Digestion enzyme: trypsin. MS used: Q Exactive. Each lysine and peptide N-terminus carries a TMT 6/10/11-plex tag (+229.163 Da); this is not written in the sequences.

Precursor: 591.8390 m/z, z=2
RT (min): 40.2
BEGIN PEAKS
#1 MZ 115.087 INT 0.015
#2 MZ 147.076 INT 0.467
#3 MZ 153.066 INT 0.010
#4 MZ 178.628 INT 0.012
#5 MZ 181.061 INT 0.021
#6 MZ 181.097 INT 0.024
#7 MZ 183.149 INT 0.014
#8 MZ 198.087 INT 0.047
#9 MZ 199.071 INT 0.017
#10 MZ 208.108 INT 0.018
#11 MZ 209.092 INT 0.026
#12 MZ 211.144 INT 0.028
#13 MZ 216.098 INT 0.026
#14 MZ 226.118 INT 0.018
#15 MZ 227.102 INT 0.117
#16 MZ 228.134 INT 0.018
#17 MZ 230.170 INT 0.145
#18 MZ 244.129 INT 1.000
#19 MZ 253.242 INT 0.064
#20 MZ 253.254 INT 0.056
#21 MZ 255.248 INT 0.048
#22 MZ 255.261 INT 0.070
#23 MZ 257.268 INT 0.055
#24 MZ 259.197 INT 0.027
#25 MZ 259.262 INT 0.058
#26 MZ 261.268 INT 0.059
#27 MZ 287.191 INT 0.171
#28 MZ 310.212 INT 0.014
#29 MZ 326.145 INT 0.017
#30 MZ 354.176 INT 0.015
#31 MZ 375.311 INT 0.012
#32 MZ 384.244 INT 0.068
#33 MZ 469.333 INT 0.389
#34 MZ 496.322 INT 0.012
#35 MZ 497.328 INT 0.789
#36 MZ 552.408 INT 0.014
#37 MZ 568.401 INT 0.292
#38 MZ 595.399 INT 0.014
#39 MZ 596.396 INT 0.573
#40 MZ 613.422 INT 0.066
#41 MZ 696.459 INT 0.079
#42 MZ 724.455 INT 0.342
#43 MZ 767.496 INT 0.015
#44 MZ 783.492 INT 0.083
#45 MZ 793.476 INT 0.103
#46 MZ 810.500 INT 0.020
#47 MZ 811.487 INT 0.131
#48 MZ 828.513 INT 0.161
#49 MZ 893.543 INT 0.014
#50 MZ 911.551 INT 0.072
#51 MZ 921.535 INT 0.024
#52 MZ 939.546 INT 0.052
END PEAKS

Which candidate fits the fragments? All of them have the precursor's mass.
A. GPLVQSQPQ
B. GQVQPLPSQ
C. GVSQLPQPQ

Choice A (GPLVQSQPQ). Count the b and y ions that match: 9 for A, 2 for B and 5 for C.

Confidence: 99%
Marked peaks: 147.076: y1+; 183.149: internal-PL-CO; 198.087: internal-QS-H2O; 211.144: internal-PL; 216.098: internal-QS; 226.118: y2-H2O+; 227.102: y2-NH3+; 228.134: internal-VQ; 230.170: intact tag; 244.129: y2+; 259.197: a1+; 287.191: b1+; 310.212: internal-PLV; 354.176: y3-H2O+; 384.244: b2+; 469.333: a3+; 497.328: b3+; 568.401: a4+; 596.396: b4+; 696.459: a5+; 724.455: b5+; 783.492: a6+; 793.476: b6-H2O+; 811.487: b6+; 911.551: a7+; 921.535: b7-H2O+; 939.546: b7+